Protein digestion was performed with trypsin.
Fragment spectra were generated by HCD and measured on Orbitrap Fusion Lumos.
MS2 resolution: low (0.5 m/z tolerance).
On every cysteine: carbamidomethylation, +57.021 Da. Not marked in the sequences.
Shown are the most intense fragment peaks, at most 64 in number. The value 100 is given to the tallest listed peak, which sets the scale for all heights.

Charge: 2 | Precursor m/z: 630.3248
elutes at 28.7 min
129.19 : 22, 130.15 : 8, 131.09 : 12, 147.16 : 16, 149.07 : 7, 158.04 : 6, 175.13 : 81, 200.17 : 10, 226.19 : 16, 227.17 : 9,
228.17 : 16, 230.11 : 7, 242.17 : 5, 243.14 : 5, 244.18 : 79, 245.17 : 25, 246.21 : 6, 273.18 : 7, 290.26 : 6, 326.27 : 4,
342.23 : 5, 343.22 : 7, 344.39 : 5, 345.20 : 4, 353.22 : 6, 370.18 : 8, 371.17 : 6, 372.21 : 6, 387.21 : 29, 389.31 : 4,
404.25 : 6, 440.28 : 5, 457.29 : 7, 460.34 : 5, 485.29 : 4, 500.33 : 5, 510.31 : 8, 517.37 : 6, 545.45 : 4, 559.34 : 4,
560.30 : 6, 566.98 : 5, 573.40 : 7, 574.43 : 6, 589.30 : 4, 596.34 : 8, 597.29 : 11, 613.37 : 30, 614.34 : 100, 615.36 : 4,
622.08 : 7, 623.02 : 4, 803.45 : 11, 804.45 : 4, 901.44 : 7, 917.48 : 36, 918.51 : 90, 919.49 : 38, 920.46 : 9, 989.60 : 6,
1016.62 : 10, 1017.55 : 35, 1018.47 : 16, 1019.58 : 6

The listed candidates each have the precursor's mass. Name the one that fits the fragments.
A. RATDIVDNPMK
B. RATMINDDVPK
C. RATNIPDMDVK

Option B: RATMINDDVPK.

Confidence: 98%
Fragment ions: a1 or y1-H2O = 129.19; y1 = 147.16; a2 = 200.17; y2-H2O = 226.19; b2 = 228.17; y2 = 244.18; y3-NH3 = 326.27; y3 = 343.22; y4-H2O = 440.28; b4 = 460.34; b8 = 917.48; b9 = 1016.62